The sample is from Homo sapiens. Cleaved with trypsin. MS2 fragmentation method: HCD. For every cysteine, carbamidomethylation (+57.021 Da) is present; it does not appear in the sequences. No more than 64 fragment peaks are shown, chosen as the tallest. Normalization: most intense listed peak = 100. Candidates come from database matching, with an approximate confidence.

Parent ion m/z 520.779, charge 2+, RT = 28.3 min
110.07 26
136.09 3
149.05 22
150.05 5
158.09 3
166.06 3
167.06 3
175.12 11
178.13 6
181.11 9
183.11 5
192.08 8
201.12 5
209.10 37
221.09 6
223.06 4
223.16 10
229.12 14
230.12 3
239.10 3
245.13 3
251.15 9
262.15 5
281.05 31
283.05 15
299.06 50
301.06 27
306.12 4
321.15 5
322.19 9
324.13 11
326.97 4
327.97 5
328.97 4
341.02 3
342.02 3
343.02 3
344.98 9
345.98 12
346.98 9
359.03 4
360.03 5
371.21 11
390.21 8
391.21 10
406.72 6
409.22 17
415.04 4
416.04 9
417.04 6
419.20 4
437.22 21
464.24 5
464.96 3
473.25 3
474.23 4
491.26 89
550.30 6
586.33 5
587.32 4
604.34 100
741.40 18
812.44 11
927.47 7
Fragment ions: 110.07 = imm H | 158.09 = y1-NH3 | 175.12 = y1 | 181.11 = int(AH-CO) | 201.12 = a2 | 209.10 = int(AH) | 223.16 = int(HI-CO) | 229.12 = b2 | 230.12 = int(TQ) | 245.13 = y2-NH3 | 251.15 = int(HI) | 262.15 = y2 | 322.19 = int(AHI) | 324.13 = int(DAH) | 371.21 = y6(2+) | 390.21 = y3 | 406.72 = y7(2+) | 409.22 = a4 | 419.20 = b4-H2O | 437.22 = b4 | 464.24 = y8(2+) | 473.25 = y4-H2O | 474.23 = y4-NH3 | 491.26 = y4 | 550.30 = b5 | 586.33 = y5-H2O | 587.32 = y5-NH3 | 604.34 = y5 | 741.40 = y6 | 812.44 = y7 | 927.47 = y8
Hits:
- IDAHITQSR	0.99
Calculated mass: 1039.5411 Da; Bonds covered: 8 of 8; Source protein: Uncharacterized protein C5orf34 (C5orf34, Q96MH7); Taxon: Homo sapiens; Measured neutral mass: 1039.543 Da